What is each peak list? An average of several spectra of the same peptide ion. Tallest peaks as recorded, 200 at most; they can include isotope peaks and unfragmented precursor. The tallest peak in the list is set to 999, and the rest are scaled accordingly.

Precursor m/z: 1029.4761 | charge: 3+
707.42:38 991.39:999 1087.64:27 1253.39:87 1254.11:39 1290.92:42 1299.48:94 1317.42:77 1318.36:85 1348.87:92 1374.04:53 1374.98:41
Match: NQIKDEYITNKENS[+79.9663]KDEHIVTDNMK
Conf.: 0.40
Alternative assignments: NQIKDEYIT[+79.9663]NKENSKDEHIVTDNMK, probability 0.20; NQIKDEYITNKENSKDEHIVT[+79.9663]DNMK, probability 0.20; NQIKDEY[+79.9663]ITNKENSKDEHIVTDNMK, probability 0.10
Localization is not certain.
Peak annotations, assuming the first: y6+ (707.42); y16++ (991.39); b21++ (1290.92); y21-H3PO4++ (1253.39); y22-H3PO4++ (1317.42); y23-H3PO4++ (1374.04); b9-H2O+ (1087.64); b22-H3PO4++ (1299.48)

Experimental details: Material from Plasmodium falciparum was analysed. For these spectra the fragmentation method was CID. Fragment masses are of low resolution, good to about 0.5 m/z.